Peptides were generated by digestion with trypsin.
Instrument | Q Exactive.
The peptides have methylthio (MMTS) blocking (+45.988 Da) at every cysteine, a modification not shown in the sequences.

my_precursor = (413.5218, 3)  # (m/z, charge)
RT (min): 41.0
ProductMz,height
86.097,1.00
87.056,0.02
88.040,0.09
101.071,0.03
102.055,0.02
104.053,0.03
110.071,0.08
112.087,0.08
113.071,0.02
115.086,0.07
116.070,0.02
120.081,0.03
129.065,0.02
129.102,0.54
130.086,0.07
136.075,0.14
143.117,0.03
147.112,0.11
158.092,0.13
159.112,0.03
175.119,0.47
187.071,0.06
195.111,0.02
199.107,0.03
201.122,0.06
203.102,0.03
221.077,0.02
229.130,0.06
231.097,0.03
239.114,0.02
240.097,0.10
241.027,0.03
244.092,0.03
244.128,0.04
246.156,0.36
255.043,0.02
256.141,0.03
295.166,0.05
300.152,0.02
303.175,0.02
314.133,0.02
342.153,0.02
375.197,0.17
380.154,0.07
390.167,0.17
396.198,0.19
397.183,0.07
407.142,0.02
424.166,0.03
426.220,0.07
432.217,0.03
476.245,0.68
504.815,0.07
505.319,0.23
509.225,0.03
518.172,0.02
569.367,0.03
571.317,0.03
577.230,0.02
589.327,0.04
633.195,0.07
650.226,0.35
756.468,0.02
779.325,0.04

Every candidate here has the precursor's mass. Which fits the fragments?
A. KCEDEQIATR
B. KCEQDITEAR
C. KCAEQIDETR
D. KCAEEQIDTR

B fits best. For the b and y ions, the match counts are 2 for A, 8 for B, 1 for C and 1 for D.

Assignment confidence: 0.99
Ion assignments: immonium L/I 86.097 | y4 476.245 | y1 175.119 | y2 246.156 | b5 650.226 | y3 375.197 | y1-NH3 158.092 | immonium D 88.040 | immonium R-NH3 112.087 | b5-NH3 633.195 | y2-NH3 229.130 | y5++ 295.166 | y5 589.327 | immonium Q 101.071 | y5-H2O 571.317 | internal QD 244.092 | internal TE 231.097 | b7-NH3++ 424.166 | internal TE-CO 203.102 | immonium E 102.055 | b4-NH3 518.172 | b3 407.142